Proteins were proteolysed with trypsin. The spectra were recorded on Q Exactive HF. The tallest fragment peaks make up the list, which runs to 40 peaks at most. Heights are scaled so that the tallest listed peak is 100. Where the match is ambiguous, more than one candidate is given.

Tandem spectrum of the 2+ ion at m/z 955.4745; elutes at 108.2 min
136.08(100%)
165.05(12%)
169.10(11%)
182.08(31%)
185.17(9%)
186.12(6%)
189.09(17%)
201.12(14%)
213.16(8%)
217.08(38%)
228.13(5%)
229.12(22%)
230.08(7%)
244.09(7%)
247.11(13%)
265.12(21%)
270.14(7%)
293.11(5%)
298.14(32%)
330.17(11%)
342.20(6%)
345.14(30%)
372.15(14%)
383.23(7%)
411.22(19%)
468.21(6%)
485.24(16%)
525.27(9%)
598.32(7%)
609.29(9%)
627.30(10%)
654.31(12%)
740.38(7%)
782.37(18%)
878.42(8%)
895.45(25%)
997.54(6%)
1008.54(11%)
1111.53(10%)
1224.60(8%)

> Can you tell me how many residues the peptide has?
The peptide has 16 residues.

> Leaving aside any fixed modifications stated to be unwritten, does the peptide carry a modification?
Modifications to report: none.

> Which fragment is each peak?
182.08 y1; 345.14 y2; 217.08 b2; 330.17 b3; 627.30 b6; 740.38 b7; 1111.53 b10; 1224.60 b11; 609.29 b6-H2O; 189.09 a2; 169.10 internal PA; 185.17 internal IV-CO; 201.12 internal VE-CO; 213.16 internal IV; 228.13 internal IN; 229.12 internal VE; 244.09 internal NE; 265.12 internal EY-CO; 293.11 internal EY; 298.14 internal PAE; 342.20 internal IVE; 372.15 internal NEQ; 411.22 internal ELPA; 485.24 internal INEQ; 525.27 internal PAEIN; 654.31 internal PAEINE; 136.08 immonium Y

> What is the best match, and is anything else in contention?
SELPAEINEQLIVEYY
Probability correct: 99%

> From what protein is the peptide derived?
Small ribosomal subunit protein uS4 (rpsD, P66562), residues 183 to 198.

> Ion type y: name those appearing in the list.
y1 and y2.